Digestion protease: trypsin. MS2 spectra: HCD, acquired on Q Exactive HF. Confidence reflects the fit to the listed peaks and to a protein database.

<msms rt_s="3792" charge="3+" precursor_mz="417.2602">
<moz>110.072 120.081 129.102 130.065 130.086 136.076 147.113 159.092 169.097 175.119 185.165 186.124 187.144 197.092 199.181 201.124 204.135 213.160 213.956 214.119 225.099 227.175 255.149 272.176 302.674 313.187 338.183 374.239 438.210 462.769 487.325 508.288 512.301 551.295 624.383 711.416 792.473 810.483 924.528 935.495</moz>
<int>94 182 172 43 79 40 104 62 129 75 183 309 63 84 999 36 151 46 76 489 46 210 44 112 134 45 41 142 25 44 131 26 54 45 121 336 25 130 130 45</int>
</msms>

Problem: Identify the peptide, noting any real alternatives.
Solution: LIVNVSHLGLGK
P(correct): 99%

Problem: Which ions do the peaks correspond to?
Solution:
| m/z | ion |
|---|---|
| 199.181 | a2 |
| 214.119 | VN internal |
| 711.416 | y7 |
| 186.124 | y2-H2O |
| 227.175 | b2 |
| 185.165 | IV-CO internal |
| 129.102 | y1-H2O |
| 204.135 | y2 |
| 374.239 | y4 |
| 487.325 | y5 |
| 924.528 | y9 |
| 810.483 | y8 |
| 624.383 | y6 |
| 147.113 | y1 |
| 110.072 | imm. H |
| 130.086 | y1-NH3 |
| 512.301 | y10++ |
| 213.160 | IV internal |
| 225.099 | SH internal |
| 313.187 | VNV internal |
| 462.769 | y9++ |
| 338.183 | SHL internal |
| 438.210 | NVSH internal |
| 792.473 | y8-H2O |

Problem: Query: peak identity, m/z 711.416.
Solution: It is y7 at m/z 711.416: the last 7 residues (SHLGLGK), charge 1+.

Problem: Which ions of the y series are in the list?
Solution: y1, y2, y4, y5, y6, y7, y8, y9 and y10.

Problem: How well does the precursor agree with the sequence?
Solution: Using the theoretical m/z of 417.2591, one obtains an error of +2.7 ppm.